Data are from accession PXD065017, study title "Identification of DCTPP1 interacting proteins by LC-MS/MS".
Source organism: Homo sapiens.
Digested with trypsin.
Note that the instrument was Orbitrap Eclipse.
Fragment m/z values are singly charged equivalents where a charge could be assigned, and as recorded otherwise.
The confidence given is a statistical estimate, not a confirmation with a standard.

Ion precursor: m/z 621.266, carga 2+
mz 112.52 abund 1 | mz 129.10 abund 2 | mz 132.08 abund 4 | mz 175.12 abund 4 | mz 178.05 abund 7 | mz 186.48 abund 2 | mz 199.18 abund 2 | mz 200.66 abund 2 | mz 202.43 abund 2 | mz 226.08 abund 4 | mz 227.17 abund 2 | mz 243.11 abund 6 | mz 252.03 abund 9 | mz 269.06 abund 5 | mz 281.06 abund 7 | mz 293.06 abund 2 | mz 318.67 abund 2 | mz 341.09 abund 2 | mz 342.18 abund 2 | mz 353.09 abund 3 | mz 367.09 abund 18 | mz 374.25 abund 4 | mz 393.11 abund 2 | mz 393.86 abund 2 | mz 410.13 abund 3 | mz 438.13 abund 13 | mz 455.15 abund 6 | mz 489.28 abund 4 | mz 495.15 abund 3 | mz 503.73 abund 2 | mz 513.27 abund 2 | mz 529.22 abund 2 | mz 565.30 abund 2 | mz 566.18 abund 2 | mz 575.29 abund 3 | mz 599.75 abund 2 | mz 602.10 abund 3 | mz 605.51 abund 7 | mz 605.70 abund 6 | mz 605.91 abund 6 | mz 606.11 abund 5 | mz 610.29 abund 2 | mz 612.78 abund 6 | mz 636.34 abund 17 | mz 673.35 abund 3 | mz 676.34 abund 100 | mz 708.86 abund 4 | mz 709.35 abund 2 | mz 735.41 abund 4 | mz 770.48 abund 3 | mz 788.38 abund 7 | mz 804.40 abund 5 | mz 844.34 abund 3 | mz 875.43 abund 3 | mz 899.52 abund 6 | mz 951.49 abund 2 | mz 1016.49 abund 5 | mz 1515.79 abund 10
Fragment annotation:
m/z 175.12: y1
m/z 367.09: b3
m/z 410.13: a4
m/z 438.13: b4
m/z 566.18: b5
m/z 676.34: y6
m/z 804.40: y7
m/z 875.43: y8
Possible peptides:
* SC(triox)QAQPTTMAR [0.40]
* another sequence or form [0.60]